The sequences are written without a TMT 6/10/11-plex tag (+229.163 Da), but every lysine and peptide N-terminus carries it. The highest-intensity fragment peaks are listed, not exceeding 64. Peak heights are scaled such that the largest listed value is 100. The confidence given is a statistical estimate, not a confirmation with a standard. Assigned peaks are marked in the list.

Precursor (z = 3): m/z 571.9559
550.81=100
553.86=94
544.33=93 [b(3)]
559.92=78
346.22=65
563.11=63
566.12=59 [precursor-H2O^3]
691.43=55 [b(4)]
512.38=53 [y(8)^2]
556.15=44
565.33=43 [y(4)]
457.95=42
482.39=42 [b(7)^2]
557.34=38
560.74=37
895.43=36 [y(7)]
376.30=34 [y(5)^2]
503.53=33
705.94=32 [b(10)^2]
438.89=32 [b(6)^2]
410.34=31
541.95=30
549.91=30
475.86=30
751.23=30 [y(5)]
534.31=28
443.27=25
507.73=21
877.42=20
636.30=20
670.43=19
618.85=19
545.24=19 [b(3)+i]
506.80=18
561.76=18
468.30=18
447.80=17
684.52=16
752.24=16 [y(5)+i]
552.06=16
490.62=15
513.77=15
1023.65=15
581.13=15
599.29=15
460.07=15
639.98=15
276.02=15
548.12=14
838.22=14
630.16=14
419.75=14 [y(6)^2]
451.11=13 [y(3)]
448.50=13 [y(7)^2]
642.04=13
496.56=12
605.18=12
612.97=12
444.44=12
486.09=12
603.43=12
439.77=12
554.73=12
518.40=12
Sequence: SNLFQGSWNFER (0.99)
Precursor mass error: -0.9 ppm
Backbone bonds with an ion: 8 of 11
Measured neutral mass: 1712.846 Da
Residues the ladder does not order: S1-L3, E11-R12

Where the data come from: Proteins were subjected to digestion with trypsin. Instrument = Orbitrap Fusion Lumos; fragmentation = CID. Low-resolution MS/MS; allow 0.5 m/z on fragment masses.